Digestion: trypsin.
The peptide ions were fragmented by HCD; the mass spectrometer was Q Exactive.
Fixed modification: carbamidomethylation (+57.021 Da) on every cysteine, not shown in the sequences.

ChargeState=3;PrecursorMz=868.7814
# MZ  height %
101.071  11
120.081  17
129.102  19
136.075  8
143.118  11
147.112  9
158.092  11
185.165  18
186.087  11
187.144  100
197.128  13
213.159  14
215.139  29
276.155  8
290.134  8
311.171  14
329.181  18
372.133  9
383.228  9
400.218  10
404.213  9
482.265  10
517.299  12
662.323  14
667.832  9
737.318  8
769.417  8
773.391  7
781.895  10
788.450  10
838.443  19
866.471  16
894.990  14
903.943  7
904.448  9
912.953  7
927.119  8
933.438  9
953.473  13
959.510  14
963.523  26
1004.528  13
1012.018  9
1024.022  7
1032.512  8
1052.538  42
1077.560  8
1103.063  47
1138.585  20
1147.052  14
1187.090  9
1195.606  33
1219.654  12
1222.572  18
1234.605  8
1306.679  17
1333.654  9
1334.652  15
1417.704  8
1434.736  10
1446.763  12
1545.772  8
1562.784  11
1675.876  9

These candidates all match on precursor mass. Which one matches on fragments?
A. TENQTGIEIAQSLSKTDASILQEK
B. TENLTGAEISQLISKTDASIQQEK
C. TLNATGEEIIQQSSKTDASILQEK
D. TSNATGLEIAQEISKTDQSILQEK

C
Matches among the b and y ions: 8 for A, 8 for B, 23 for C and 4 for D.

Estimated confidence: very high
Fragment assignments: 101.071 Q immonium; 129.102 y1-18; 147.112 y1; 158.092 internal-NA-28; 186.087 internal-NA; 187.144 a2; 197.128 b2-18; 215.139 b2; 276.155 y2; 311.171 b3-18; 329.181 b3; 400.218 b4; 404.213 y3; 517.299 y4; 773.391 y14-17(2+); 781.895 y14(2+); 788.450 y7; 838.443 y15(2+); 894.990 y16(2+); 959.510 y17(2+); 1004.528 y9; 1024.022 y18(2+); 1052.538 y19(2+); 1103.063 y20(2+); 1138.585 y21(2+); 1187.090 y22-17(2+); 1195.606 y22(2+); 1219.654 y11; 1306.679 y12; 1417.704 y13-17; 1434.736 y13; 1545.772 y14-17; 1562.784 y14; 1675.876 y15